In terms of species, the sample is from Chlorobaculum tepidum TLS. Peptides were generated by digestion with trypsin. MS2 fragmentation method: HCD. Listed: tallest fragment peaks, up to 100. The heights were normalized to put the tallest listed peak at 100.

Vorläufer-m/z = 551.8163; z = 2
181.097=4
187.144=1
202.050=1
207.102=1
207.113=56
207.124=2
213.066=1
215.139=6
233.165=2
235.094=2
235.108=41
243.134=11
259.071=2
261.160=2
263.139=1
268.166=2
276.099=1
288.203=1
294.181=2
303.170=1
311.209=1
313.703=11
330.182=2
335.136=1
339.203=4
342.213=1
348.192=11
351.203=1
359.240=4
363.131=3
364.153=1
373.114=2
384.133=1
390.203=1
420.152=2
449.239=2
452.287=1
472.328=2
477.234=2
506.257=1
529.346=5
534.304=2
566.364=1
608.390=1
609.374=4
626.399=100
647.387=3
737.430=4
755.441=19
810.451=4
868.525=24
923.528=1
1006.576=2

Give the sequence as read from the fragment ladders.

With a charge of 2+, the precursor at m/z 551.8163 amounts to 1101.618 Da as a neutral molecule.

y series, C-terminal end first, starting from the mass of water plus a proton (19.018):
y2 288.203: +269.185 = possibly L/I + R (order not shown)
y3 359.240: +71.037 = A
y4 472.328: +113.088 = L/I
y5 529.346: +57.018 = G
y6 626.399: +97.053 = P
y7 755.441: +129.042 = E
y8 868.525: +113.084 = L/I
Difference between MH+ and the last y ion: 234.10 = possibly A + Y, or F + S, or H + P (order not shown)

Beginning at a proton (1.007), read the b ions from the N-terminus:
b2 235.108: +234.101 = possibly A + Y, or F + S, or H + P (order not shown)
b3 348.192: +113.084 = L/I
b4 477.234: +129.042 = E

Together the steps give [234.101 Da]LEPGLA[269.185 Da], with each open stretch written as its mass. Read L as L or I.

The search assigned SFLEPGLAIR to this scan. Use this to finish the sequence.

SF accounts for the 234.101 gap (calc. 234.100).
IR accounts for the 269.185 gap (calc. 269.185).
The whole peptide comes to 1101.618 Da, against 1101.618 measured.

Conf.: 99%
Marked peaks:
a2: 207.113
int LE-CO: 215.139
int FL-CO: 233.165
b2: 235.108
int LE: 243.134
int FL: 261.160
int PGL: 268.166
y2: 288.203
y6++: 313.703
b3-H2O: 330.182
int PGLA: 339.203
y3-NH3: 342.213
b3: 348.192
y3: 359.240
int FLE: 390.203
a4: 449.239
int PGLAI: 452.287
y4: 472.328
b4: 477.234
y5: 529.346
y6-NH3: 609.374
y6: 626.399
y7-H2O: 737.430
y7: 755.441
y8: 868.525